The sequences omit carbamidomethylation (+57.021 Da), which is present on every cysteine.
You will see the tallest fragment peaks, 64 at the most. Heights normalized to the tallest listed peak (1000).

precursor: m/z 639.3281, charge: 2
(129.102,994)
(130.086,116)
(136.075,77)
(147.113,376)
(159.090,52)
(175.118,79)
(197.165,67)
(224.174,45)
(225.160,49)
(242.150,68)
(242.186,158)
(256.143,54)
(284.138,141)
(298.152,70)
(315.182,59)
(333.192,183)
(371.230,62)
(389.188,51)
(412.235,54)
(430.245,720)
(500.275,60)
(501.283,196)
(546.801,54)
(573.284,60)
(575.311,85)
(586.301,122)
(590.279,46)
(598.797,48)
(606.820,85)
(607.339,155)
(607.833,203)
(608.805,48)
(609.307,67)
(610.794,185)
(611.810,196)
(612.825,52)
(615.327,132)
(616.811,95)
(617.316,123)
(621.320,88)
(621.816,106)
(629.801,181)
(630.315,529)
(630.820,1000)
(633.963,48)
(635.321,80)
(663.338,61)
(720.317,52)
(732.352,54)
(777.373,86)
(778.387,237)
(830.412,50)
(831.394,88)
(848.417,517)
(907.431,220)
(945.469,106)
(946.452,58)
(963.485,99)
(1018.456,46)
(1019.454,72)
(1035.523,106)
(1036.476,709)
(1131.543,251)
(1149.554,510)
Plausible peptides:
  KLEEYNAPWK (confidence 99%)
PTMs: none; Chemical formula: C60H88N14O17; Calculated monoisotopic mass: 1276.6452 Da; Mass error: -2.8 ppm; Neutral mass: 1276.642 Da
Fragment assignments: 147.11 [y1 +K], 333.19 [y2 +W], 430.25 [y3 +P], 501.28 [y4 +A], 615.33 [y5 +N], 778.39 [y6 +Y], 907.43 [y7 +E], 1036.48 [y8 +E], 1149.55 [y9 +L], 242.19 [b2 +KL], 371.23 [b3 +E], 500.28 [b4 +E], 663.34 [b5 +Y], 777.37 [b6 +N], 389.19 [b6^2], 848.42 [b7 +A], 945.47 [b8 +P], 1131.54 [b9 +W], 129.10 [y1-H2O], 130.09 [y1-NH3], 315.18 [y2-H2O], 412.24 [y3-H2O], 1018.46 [y8-H2O], 1019.45 [y8-NH3], 224.17 [b2-H2O], 225.16 [b2-NH3], 830.41 [b7-H2O], 831.39 [b7-NH3], 630.32 [prec-H2O^2], 630.82 [prec-NH3^2], 256.14 [int(PW-CO)], 284.14 [int(PW)], 136.08 [Imm-Y], 159.09 [Imm-W]

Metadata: The sample: run type: standard. The spectra were recorded with HCD fragmentation. Source: synthetic peptides.